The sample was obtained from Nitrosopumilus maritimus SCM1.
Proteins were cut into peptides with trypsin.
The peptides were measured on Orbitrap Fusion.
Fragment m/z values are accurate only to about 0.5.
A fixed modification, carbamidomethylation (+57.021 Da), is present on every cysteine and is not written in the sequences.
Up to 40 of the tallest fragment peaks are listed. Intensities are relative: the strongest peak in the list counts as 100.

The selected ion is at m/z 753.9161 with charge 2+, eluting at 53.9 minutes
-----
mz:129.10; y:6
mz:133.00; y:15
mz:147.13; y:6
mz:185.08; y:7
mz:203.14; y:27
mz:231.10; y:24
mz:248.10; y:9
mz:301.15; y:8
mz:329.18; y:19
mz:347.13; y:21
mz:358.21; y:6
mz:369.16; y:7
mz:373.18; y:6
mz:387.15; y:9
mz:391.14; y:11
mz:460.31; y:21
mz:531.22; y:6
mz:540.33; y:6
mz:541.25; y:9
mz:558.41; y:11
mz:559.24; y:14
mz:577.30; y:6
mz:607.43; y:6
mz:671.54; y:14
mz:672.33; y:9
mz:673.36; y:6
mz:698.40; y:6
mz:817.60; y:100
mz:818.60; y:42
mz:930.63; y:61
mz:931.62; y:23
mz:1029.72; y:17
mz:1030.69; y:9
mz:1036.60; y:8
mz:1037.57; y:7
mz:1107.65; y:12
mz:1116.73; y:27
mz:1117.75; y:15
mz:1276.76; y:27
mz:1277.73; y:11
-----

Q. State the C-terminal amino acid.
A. It is lysine (K).

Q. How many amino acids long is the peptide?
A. It contains 13 residues.

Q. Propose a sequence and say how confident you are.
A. TECSVIPIFSLLK
Conf.: 98%

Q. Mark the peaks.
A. 129.10: y1-H2O, 147.13: y1, 203.14: a2, 231.10: b2, 373.18: b3-H2O, 391.14: b3, 460.31: y4, 559.24: b5-H2O, 577.30: b5, 607.43: y5, 817.60: y7, 818.60: y7 isotope, 930.63: y8, 931.62: y8 isotope, 1029.72: y9, 1030.69: y9 isotope, 1116.73: y10, 1117.75: y10 isotope, 1276.76: y11, 1277.73: y11 isotope

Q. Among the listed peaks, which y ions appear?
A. y1, y4, y5, y7, y8, y9, y10 and y11.

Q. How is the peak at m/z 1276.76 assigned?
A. The identity of the m/z 1276.76 peak is y11: the last 11 residues (CSVIPIFSLLK), charge 1+.

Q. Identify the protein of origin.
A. DEAD/DEAH box helicase domain protein (Nmar_0088, A9A127), residues 54 to 66.